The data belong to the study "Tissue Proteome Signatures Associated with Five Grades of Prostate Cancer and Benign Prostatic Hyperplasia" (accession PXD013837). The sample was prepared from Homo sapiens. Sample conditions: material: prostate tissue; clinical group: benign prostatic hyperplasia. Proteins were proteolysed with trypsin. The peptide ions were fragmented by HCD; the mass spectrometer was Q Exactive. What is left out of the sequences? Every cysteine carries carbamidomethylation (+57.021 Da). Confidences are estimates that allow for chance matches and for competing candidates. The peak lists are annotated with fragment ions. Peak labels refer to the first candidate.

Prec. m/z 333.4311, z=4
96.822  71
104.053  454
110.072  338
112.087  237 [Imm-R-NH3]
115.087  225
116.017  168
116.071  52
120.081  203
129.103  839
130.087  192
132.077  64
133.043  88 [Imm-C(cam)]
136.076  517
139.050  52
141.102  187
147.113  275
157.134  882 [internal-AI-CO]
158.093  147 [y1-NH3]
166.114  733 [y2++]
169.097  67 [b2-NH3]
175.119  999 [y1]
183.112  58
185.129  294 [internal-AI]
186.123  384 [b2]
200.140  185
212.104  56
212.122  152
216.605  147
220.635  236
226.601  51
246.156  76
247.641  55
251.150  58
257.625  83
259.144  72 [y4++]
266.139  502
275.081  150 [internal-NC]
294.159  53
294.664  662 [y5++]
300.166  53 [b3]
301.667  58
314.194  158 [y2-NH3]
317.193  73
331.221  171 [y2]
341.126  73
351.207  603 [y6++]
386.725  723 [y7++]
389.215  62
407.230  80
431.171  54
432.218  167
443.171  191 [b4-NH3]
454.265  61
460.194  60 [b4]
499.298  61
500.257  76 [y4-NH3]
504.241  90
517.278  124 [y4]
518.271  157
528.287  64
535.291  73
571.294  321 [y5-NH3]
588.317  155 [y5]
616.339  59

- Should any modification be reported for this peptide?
  The answer is no.

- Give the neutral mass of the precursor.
  1329.695 Da = 4 × (m/z − 1.00728).

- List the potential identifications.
  - GKNCVAIAADRR: almost certain, 99%